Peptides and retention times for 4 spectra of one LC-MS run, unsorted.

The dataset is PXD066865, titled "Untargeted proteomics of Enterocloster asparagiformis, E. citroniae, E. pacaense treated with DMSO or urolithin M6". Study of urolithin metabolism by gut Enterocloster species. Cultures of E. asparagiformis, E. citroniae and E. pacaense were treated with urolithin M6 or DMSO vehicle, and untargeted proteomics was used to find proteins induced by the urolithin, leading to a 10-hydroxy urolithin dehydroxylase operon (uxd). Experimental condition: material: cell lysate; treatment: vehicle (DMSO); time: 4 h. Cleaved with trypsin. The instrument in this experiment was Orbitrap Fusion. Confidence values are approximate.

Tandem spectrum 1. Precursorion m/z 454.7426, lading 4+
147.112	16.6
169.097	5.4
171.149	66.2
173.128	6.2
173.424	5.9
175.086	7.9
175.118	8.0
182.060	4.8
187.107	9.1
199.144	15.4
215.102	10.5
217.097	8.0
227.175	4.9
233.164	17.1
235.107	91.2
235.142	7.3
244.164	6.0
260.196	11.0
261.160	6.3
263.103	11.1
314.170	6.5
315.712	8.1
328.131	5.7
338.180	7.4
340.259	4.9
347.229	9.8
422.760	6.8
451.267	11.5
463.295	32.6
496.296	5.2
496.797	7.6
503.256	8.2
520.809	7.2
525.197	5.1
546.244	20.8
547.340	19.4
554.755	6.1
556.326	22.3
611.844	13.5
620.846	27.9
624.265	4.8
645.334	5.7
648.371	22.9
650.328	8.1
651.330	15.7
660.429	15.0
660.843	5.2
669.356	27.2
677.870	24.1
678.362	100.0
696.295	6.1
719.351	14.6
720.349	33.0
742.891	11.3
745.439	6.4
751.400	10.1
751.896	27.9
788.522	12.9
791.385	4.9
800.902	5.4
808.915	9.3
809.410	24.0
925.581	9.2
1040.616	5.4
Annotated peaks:
| m/z | ion |
|---|---|
| 147.11 | y(1) |
| 260.20 | y(2) |
| 347.23 | y(3) |
| 547.34 | y(5) |
| 660.43 | y(6) |
| 788.52 | y(7) |
| 925.58 | y(8) |
| 463.30 | y(8)^2 |
| 1040.62 | y(9) |
| 520.81 | y(9)^2 |
| 556.33 | y(10)^2 |
| 620.85 | y(11)^2 |
| 678.36 | y(12)^2 |
| 751.90 | y(13)^2 |
| 809.41 | y(14)^2 |
| 199.14 | b(2) |
| 314.17 | b(3) |
| 611.84 | y(11)-H2O^2 |
| 669.36 | y(12)-H2O^2 |
| 742.89 | y(13)-H2O^2 |
| 800.90 | y(14)-NH3^2 |
| 171.15 | a(2) |
| 187.11 | internal VD-CO |
| 215.10 | internal VD |
| 235.11 | internal DF-CO |
| 263.10 | internal DF |
Peptide call: VVDFN(deam)EADHKISLSIK
Probability: 0.95
Eluted at 88.2 min

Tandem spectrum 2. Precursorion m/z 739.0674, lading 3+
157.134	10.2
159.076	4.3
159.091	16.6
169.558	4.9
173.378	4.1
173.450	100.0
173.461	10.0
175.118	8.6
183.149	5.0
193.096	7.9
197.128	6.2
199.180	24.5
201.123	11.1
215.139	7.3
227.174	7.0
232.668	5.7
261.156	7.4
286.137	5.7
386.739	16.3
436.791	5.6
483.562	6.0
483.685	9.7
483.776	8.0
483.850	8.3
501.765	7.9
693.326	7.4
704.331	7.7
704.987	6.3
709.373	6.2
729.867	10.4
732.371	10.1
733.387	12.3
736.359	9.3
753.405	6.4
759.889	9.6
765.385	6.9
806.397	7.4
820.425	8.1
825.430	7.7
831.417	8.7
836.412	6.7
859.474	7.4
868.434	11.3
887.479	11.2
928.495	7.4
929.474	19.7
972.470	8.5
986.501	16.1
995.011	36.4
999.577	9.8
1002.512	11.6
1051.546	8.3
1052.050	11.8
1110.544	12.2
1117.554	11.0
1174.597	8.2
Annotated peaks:
| m/z | ion |
|---|---|
| 261.16 | y(2) |
| 386.74 | y(7)^2 |
| 887.48 | y(8) |
| 1002.51 | y(9) |
| 501.77 | y(9)^2 |
| 1117.55 | y(10) |
| 995.01 | y(17)^2 |
| 1051.55 | y(18)^2 |
| 227.17 | b(2) |
| 999.58 | b(8) |
| 928.50 | b(16)^2 |
| 693.33 | y(12)-NH3^2 |
| 986.50 | y(17)-NH3^2 |
| 806.40 | b(14)-NH3^2 |
| 199.18 | a(2) |
| 733.39 | p-NH3^3 |
| 159.09 | Imm-W |
| 1052.05 | y(18)^2 isotope |
Peptide call: IISFRVPWVDDN(deam)GKVQVNK
Probability: 0.98
Eluted at 110.0 min

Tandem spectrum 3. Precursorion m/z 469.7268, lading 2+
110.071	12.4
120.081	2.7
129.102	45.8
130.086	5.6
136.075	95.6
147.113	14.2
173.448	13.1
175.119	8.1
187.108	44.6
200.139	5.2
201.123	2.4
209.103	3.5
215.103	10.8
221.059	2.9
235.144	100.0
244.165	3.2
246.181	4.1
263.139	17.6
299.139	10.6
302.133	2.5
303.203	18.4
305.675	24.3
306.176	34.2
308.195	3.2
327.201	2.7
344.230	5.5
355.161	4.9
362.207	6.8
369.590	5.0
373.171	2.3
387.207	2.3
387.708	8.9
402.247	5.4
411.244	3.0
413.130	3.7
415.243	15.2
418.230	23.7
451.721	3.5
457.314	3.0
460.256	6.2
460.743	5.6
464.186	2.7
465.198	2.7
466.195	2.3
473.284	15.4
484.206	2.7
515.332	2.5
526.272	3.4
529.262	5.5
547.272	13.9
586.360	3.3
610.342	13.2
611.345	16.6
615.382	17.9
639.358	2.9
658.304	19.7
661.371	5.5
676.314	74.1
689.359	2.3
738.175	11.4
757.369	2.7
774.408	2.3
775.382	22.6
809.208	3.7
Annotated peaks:
| m/z | ion |
|---|---|
| 147.11 | y(1) |
| 246.18 | y(2) |
| 303.20 | y(3) |
| 418.23 | y(4) |
| 547.27 | y(5) |
| 676.31 | y(6) |
| 775.38 | y(7) |
| 263.14 | b(2) |
| 129.10 | y(1)-H2O |
| 130.09 | y(1)-NH3 |
| 529.26 | y(5)-H2O |
| 658.30 | y(6)-H2O |
| 757.37 | y(7)-H2O |
| 235.14 | a(2) |
| 136.08 | Imm-Y |
Peptide call: YVEEN(deam)GVK
Probability: 0.99
Eluted at 36.6 min

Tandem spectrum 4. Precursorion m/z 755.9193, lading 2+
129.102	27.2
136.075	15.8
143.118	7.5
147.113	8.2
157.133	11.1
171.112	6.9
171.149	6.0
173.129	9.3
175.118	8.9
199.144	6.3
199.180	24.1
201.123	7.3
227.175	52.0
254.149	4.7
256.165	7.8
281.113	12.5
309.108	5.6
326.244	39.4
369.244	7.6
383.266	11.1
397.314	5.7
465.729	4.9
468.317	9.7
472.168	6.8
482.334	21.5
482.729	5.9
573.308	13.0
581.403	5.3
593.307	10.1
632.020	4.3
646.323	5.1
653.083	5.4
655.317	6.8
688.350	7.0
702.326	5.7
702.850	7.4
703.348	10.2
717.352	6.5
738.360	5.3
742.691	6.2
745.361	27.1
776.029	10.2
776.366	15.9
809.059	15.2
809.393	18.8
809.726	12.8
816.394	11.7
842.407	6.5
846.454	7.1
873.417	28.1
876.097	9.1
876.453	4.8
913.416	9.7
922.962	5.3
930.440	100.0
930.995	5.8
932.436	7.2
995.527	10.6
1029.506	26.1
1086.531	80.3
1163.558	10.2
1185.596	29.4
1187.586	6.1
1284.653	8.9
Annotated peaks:
| m/z | ion |
|---|---|
| 175.12 | y(1) |
| 573.31 | y(5) |
| 745.36 | y(7) |
| 816.39 | y(8) |
| 873.42 | y(9) |
| 930.44 | y(10) |
| 465.73 | y(10)^2 |
| 1029.51 | y(11) |
| 1086.53 | y(12) |
| 1185.60 | y(13) |
| 593.31 | y(13)^2 |
| 1284.65 | y(14) |
| 227.18 | b(2) |
| 326.24 | b(3) |
| 482.33 | b(5) |
| 581.40 | b(6) |
| 913.42 | y(10)-NH3 |
| 199.18 | a(2) |
| 143.12 | internal AV-CO |
| 171.11 | internal AV |
| 171.15 | internal VV-CO |
| 199.14 | internal VV |
| 256.17 | internal VVG |
Peptide call: IIVVGVGGAGN(deam)NAVNR
Probability: 0.90
Eluted at 81.8 min